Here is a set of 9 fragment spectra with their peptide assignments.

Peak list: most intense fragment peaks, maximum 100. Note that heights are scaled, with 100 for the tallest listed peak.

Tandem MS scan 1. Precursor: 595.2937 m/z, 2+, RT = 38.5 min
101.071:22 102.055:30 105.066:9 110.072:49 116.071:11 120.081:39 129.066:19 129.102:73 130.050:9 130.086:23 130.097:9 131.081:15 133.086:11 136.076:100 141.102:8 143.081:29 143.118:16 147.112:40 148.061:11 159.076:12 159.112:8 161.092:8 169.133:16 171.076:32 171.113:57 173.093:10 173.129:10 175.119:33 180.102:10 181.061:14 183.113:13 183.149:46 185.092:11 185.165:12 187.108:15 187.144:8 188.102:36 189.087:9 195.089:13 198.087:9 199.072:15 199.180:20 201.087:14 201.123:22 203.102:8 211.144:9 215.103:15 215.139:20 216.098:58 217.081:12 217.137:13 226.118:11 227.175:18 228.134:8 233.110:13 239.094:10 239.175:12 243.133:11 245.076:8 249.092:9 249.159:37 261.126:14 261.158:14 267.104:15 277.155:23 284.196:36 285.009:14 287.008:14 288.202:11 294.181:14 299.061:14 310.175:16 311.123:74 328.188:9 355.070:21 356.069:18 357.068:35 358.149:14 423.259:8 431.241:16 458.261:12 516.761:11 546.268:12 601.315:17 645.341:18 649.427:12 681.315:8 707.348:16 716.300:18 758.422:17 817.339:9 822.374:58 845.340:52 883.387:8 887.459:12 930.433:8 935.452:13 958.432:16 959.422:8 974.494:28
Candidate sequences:
- NTSEIVDHFK (99%)
Theoretical neutral mass: 1188.5775 Da
Interpreted peaks:
  147.112 y1
  294.181 y2
  431.241 y3
  546.268 y4
  645.341 y5
  758.422 y6
  887.459 y7
  974.494 y8
  216.098 b2
  129.102 y1-18
  130.086 y1-17
  277.155 y2-17
  198.087 b2-18
  199.072 b2-17
  188.102 a2
  328.188 internal IVD
  102.055 imm. E
  110.072 imm. H
  120.081 imm. F

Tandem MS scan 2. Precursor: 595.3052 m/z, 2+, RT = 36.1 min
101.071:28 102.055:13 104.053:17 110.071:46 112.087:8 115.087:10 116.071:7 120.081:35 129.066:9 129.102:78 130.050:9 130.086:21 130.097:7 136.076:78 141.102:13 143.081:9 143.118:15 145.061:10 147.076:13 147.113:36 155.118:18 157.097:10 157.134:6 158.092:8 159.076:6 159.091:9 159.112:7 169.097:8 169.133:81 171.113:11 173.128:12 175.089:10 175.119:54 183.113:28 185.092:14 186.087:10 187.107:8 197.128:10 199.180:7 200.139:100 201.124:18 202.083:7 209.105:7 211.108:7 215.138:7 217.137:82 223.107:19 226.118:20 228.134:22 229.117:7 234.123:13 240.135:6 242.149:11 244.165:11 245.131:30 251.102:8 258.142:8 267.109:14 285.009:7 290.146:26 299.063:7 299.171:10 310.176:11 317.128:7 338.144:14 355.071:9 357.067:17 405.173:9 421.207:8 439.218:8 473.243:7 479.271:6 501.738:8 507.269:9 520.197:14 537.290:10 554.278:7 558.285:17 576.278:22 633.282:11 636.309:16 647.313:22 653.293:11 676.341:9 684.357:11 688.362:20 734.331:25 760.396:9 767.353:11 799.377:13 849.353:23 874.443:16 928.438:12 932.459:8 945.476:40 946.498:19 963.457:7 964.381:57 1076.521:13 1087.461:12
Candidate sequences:
- IMANIAHEYK (99%)
Theoretical neutral mass: 1188.5961 Da | Protein match: Proteasome subunit beta (Prosbeta5, Q9NHX7)
Interpreted peaks:
  147.113 y1
  310.176 y2
  439.218 y3
  576.278 y4
  647.313 y5
  760.396 y6
  874.443 y7
  945.476 y8
  473.243 y8^2+
  1076.521 y9
  245.131 b2
  129.102 y1-18
  130.086 y1-17
  421.207 y3-18
  217.137 a2
  299.171 internal ANI
  317.128 internal MAN
  338.144 internal AHE
  102.055 imm. E
  104.053 imm. M
  110.071 imm. H
  136.076 imm. Y

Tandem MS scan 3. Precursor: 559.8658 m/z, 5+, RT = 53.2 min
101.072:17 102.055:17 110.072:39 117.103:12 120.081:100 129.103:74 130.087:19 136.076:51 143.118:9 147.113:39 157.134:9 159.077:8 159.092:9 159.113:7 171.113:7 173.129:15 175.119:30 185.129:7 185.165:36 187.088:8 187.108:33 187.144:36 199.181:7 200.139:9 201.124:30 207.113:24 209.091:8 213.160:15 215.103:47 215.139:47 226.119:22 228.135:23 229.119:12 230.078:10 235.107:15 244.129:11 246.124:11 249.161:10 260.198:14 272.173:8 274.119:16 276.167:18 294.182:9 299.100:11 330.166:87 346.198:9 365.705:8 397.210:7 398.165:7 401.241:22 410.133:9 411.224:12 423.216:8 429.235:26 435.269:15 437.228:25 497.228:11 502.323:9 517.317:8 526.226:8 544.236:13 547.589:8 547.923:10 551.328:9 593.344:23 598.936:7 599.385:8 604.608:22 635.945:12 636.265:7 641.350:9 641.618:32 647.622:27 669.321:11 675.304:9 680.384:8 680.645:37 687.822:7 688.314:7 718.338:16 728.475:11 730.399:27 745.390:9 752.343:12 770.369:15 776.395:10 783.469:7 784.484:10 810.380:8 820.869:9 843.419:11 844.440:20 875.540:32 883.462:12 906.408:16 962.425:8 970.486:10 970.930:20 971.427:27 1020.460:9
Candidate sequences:
- VQDNSVLVEGNHEEREDDHGFITR (99%)
Theoretical neutral mass: 2794.2907 Da | Protein match: Heat shock protein 23 (Hsp23, P02516)
Interpreted peaks:
  175.119 y1
  276.167 y2
  593.344 y5
  730.399 y6
  365.705 y6^2+
  423.216 y7^2+
  687.822 y11^2+
  752.343 y12^2+
  820.869 y13^2+
  547.589 y13^3+
  906.408 y15^2+
  604.608 y15^3+
  970.930 y16^2+
  647.622 y16^3+
  1020.460 y17^2+
  680.645 y17^3+
  718.338 y18^3+
  228.135 b2
  544.236 b5
  962.425 y16-17^2+
  526.226 b5-18
  200.139 a2
  101.072 imm. Q
  102.055 imm. E
  110.072 imm. H
  120.081 imm. F
  547.923 y13^3+ 13C
  971.427 y16^2+ 13C

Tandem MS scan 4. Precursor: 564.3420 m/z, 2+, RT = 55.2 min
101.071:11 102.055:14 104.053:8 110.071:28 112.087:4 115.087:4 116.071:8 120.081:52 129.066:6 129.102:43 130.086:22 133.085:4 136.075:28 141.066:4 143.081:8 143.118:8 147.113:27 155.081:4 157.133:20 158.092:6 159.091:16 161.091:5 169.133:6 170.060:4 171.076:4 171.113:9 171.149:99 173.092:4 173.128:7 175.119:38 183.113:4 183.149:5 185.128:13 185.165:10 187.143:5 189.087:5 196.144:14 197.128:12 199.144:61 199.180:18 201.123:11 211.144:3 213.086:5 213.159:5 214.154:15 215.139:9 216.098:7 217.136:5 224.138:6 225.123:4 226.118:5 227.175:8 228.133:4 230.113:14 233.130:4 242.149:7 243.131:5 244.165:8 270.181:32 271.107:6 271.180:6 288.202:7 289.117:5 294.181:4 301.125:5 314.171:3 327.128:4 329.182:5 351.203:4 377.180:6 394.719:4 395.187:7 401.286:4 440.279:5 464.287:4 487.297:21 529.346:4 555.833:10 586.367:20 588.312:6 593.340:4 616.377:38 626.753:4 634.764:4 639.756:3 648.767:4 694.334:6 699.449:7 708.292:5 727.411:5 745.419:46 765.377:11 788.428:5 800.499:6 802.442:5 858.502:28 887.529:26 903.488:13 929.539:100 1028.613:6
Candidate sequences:
- VVALESQLLR (99%)
Theoretical neutral mass: 1126.6710 Da | Protein match: non-specific serine/threonine protein kinase (hppy, A1ZBH7)
Interpreted peaks:
  175.119 y1
  288.202 y2
  401.286 y3
  529.346 y4
  616.377 y5
  745.419 y6
  858.502 y7
  929.539 y8
  1028.613 y9
  199.144 b2
  270.181 b3
  158.092 y1-17
  171.149 a2
  555.833 precursor-17^2+
  314.171 internal ALE
  329.182 internal SQL
  101.071 imm. Q
  102.055 imm. E
  112.087 imm. R-17

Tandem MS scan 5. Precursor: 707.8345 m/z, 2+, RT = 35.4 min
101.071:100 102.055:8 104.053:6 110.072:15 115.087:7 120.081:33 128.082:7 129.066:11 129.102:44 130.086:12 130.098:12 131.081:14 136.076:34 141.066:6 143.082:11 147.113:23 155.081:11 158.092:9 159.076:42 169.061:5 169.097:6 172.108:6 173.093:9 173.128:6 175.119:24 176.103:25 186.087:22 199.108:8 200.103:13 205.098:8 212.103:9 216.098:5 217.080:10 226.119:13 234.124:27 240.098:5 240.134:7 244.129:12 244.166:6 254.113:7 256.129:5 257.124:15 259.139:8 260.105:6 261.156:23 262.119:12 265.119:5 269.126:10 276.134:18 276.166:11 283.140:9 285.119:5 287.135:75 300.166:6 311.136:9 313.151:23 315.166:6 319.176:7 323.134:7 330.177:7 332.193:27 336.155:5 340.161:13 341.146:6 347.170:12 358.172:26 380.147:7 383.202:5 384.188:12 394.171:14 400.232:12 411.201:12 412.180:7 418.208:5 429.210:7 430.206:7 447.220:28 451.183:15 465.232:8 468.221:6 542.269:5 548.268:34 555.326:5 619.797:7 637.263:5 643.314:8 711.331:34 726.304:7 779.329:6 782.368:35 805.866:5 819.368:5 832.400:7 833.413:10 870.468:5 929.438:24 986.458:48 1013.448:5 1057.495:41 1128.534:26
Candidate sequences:
- TGQAAGFAYTDANK (99%)
Theoretical neutral mass: 1413.6525 Da | Protein match: Cytochrome c-2 (Cyt-c-p, P84029)
Interpreted peaks:
  147.113 y1
  261.156 y2
  332.193 y3
  447.220 y4
  548.268 y5
  711.331 y6
  782.368 y7
  929.438 y8
  986.458 y9
  1057.495 y10
  1128.534 y11
  159.076 b2
  287.135 b3
  358.172 b4
  429.210 b5
  129.102 y1-18
  130.086 y1-17
  244.129 y2-17
  315.166 y3-17
  619.797 y12-18^2+
  141.066 b2-18
  269.126 b3-18
  340.161 b4-18
  341.146 b4-17
  411.201 b5-18
  412.180 b5-17
  468.221 b6-18
  131.081 a2
  259.139 a3
  330.177 a4
  115.087 internal AA-28
  129.066 internal AG
  143.082 internal AA
  158.092 internal GQ-28
  172.108 internal QA-28
  186.087 internal GQ
  200.103 internal QA
  205.098 internal GF
  217.080 internal TD
  257.124 internal GQA
  265.119 internal YT
  276.134 internal AGF
  336.155 internal AYT
  347.170 internal AAGF
  380.147 internal YTD
  451.183 internal AYTD
  101.071 imm. Q
  120.081 imm. F
  136.076 imm. Y

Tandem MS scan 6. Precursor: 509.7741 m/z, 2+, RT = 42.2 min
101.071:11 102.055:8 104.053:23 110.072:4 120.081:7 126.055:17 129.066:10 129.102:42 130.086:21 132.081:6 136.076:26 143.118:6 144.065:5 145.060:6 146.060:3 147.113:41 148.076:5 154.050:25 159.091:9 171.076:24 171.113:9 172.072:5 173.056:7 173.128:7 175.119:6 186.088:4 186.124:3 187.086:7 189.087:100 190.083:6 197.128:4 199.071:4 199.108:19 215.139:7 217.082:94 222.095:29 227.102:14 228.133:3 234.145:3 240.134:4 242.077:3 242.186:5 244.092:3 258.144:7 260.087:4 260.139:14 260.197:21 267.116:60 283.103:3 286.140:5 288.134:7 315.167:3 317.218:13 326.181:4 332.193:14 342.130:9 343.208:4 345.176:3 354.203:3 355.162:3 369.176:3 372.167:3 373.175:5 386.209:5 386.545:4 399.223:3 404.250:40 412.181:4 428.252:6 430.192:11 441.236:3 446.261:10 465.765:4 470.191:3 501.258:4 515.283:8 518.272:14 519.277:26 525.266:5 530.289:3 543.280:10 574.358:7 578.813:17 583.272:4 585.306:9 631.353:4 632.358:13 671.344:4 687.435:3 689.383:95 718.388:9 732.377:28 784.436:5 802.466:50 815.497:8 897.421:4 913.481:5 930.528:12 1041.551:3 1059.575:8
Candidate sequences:
- SEIGLDSGLK (99%)
Theoretical neutral mass: 1017.5342 Da | Protein match: LD30155p (lost, Q9VN21)
Interpreted peaks:
  147.113 y1
  260.197 y2
  317.218 y3
  404.250 y4
  519.277 y5
  260.139 y5^2+
  632.358 y6
  689.383 y7
  802.466 y8
  217.082 b2
  129.102 y1-18
  130.086 y1-17
  242.186 y2-18
  199.071 b2-18
  369.176 b4-18
  189.087 a2
  501.258 precursor-17^2+
  143.118 internal IG-28
  145.060 internal SG
  171.113 internal IG
  240.134 internal SGL-18
  242.077 internal DSG-18
  258.144 internal SGL
  260.087 internal DSG
  286.140 internal GLD
  399.223 internal IGLD
  102.055 imm. E

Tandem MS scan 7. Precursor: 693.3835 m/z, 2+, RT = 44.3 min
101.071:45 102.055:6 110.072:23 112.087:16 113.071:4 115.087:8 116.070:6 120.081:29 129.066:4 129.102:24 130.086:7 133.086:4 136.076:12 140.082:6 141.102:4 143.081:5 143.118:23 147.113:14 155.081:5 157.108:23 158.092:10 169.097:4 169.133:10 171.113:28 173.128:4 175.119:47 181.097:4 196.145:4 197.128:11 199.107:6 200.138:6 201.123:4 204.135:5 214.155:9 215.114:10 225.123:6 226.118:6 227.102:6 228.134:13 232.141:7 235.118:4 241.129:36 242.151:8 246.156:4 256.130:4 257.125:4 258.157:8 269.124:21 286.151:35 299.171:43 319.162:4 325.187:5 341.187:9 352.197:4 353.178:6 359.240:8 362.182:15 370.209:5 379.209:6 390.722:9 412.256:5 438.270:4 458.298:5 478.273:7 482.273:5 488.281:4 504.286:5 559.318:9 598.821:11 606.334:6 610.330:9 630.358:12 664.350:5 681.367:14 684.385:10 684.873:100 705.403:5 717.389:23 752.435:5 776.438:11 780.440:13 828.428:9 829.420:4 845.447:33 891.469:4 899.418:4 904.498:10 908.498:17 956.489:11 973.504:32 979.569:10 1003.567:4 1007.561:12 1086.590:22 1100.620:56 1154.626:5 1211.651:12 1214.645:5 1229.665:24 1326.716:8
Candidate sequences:
- REPVQAVQVFGR (99%)
Theoretical neutral mass: 1384.7575 Da | Protein match: Small ribosomal subunit protein uS9 (RpS16, Q9W237)
Interpreted peaks:
  175.119 y1
  232.141 y2
  379.209 y3
  478.273 y4
  606.334 y5
  705.403 y6
  776.438 y7
  904.498 y8
  1003.567 y9
  1100.620 y10
  1229.665 y11
  286.151 b2
  482.273 b4
  610.330 b5
  681.367 b6
  341.187 b6^2+
  780.440 b7
  390.722 b7^2+
  908.498 b8
  1007.561 b9
  504.286 b9^2+
  1154.626 b10
  1211.651 b11
  157.108 y1-18
  158.092 y1-17
  215.114 y2-17
  362.182 y3-17
  269.124 b2-17
  664.350 b6-17
  891.469 b8-17
  258.157 a2
  979.569 a9
  684.385 precursor-18^2+
  684.873 precursor-17^2+
  143.118 internal AV-28
  169.133 internal PV-28
  171.113 internal AV
  197.128 internal PV
  199.107 internal EP-28
  200.138 internal VQ-28
  227.102 internal EP
  228.134 internal VQ
  299.171 internal VQA
  325.187 internal PVQ
  101.071 imm. Q
  102.055 imm. E
  112.087 imm. R-17
  120.081 imm. F

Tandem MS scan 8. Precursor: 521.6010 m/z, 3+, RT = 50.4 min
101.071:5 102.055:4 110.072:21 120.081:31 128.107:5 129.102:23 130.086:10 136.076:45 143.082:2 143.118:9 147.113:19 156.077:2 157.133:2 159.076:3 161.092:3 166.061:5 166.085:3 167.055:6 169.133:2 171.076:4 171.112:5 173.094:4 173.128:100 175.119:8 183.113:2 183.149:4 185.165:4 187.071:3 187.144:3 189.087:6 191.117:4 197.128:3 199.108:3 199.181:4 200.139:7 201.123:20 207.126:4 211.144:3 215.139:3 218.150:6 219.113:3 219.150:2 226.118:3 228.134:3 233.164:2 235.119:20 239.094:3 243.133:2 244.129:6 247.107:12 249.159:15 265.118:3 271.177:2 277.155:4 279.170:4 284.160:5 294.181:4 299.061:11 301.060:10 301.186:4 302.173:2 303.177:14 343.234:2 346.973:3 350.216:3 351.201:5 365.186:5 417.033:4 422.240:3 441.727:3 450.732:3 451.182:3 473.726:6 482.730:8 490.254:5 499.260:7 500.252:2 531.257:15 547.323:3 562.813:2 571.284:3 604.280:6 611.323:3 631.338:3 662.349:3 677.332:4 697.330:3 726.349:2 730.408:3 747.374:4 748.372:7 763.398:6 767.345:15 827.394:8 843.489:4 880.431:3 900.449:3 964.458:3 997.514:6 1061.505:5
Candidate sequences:
- SLTSLPHTDFVM(+15.99)AK (99%)
Theoretical neutral mass: 1561.7810 Da | Protein match: Eukaryotic translation initiation factor 3 subunit K (eIF3k, Q9W2D9)
Interpreted peaks:
  147.113 y1
  218.150 y2
  365.186 y3
  611.323 y5
  726.349 y6
  827.394 y7
  964.458 y8
  482.730 y8^2+
  1061.505 y9
  531.257 y9^2+
  201.123 b2
  302.173 b3
  129.102 y1-18
  130.086 y1-17
  200.139 y2-18
  301.186 y3-64
  547.323 y5-64
  662.349 y6-64
  763.398 y7-64
  450.732 y8-64^2+
  473.726 y8-18^2+
  997.514 y9-64
  499.260 y9-64^2+
  183.113 b2-18
  284.160 b3-18
  173.128 a2
  697.330 internal PHTDFV
  110.072 imm. H
  120.081 imm. F

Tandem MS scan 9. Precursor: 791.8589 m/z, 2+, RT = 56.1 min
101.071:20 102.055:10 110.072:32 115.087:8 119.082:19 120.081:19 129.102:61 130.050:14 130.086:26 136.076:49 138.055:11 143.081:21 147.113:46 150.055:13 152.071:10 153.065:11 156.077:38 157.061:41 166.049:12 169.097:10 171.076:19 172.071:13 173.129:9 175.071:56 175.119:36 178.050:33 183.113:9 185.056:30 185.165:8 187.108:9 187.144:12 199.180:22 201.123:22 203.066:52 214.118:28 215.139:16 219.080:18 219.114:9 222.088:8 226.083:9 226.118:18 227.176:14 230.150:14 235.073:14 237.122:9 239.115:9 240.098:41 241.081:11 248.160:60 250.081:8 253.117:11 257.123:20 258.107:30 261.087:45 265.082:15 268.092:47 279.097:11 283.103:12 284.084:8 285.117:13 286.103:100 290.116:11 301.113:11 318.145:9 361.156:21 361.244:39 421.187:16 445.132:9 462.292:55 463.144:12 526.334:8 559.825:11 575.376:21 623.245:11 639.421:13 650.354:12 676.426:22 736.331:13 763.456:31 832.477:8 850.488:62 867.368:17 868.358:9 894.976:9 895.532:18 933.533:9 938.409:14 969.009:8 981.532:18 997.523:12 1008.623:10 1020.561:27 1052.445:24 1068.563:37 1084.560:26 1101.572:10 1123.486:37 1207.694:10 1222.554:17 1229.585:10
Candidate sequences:
- AAAM(+15.99)VANAMLSDMDR (90%)
Theoretical neutral mass: 1581.6949 Da
Interpreted peaks:
  175.119 y1
  421.187 y3
  623.245 y5
  736.331 y6
  867.368 y7
  938.409 y8
  1052.445 y9
  1123.486 y10
  1222.554 y11
  143.081 b2
  214.118 b3
  361.156 b4
  115.087 a2

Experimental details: The sample comes from Drosophila melanogaster. Digested with trypsin. Instrument = Q Exactive; fragmentation = HCD.